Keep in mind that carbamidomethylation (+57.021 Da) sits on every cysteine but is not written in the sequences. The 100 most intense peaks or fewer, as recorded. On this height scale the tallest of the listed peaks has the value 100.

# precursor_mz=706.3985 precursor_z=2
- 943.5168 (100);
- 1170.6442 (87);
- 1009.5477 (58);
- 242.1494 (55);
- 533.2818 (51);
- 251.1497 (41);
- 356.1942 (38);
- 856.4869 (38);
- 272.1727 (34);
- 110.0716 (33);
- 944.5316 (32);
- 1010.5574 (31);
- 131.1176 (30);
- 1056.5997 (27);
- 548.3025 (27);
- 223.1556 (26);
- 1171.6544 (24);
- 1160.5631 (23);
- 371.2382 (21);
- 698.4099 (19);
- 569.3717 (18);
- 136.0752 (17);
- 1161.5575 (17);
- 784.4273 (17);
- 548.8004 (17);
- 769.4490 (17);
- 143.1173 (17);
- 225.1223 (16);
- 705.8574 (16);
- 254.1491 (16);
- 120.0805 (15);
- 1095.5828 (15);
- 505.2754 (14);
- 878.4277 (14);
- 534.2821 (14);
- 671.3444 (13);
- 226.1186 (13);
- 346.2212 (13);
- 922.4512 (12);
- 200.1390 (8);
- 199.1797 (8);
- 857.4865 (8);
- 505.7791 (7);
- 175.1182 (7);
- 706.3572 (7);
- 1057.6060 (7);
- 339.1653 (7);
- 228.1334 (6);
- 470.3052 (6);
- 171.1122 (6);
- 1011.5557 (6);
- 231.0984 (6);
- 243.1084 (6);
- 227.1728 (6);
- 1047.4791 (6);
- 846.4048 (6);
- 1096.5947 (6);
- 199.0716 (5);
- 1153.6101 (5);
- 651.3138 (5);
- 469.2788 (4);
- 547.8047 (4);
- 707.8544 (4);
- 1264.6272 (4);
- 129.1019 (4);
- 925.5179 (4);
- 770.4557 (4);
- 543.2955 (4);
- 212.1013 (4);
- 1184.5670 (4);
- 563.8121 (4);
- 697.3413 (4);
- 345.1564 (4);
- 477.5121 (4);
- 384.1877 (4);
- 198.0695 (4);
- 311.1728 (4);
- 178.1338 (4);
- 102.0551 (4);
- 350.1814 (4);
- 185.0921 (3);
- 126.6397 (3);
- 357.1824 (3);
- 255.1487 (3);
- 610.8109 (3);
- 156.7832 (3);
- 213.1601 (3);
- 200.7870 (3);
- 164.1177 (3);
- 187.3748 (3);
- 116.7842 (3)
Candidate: LQNLSSAEVVVPR (prob. 0.99)
Elemental formula: C61H106N18O20; Precursor error: -0.4 ppm; Share of listed intensity explained: 43%; Backbone bonds with an ion: 11 of 12; Protein's organism: Homo sapiens; Measured neutral mass: 1410.782 Da; Order not shown by the fragments: L1-Q2
Peak identities:
| m/z | ion |
|---|---|
| 943.5168 | y9 |
| 1170.6442 | y11 |
| 242.1494 | b2 |
| 356.1942 | b3 |
| 856.4869 | y8 |
| 272.1727 | y2 |
| 1056.5997 | y10 |
| 1171.6544 | y11 iso1 |
| 371.2382 | y3 |
| 698.4099 | y6 |
| 569.3717 | y5 |
| 769.4490 | y7 |
| 225.1223 | b2-NH3 |
| 200.1390 | int NL-CO |
| 857.4865 | y8 iso1 |
| 175.1182 | y1 |
| 1057.6060 | y10 iso1 |
| 339.1653 | b3-NH3 |
| 228.1334 | int NL |
| 470.3052 | y4 |
| 243.1084 | int QN |
| 1153.6101 | y11-NH3 |
| 469.2788 | b4 |
| 925.5179 | y9-H2O |
| 770.4557 | y7 iso1 |
| 697.3413 | b7-NH3 |
| 102.0551 | imm(E) |
| 255.1487 | y2-NH3 |

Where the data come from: Species of origin: Homo sapiens. Conditions of this sample: material: cultured cells; method: SILAC triplex (light, medium, heavy), Q Exactive HCD DDA; mixed cell types: embryonic stem cells, embryonic stem cell-derived MSC, bone marrow-derived MSC; extract: chromatin-bound protein fraction; fraction: 6. Note that fragmentation was by HCD.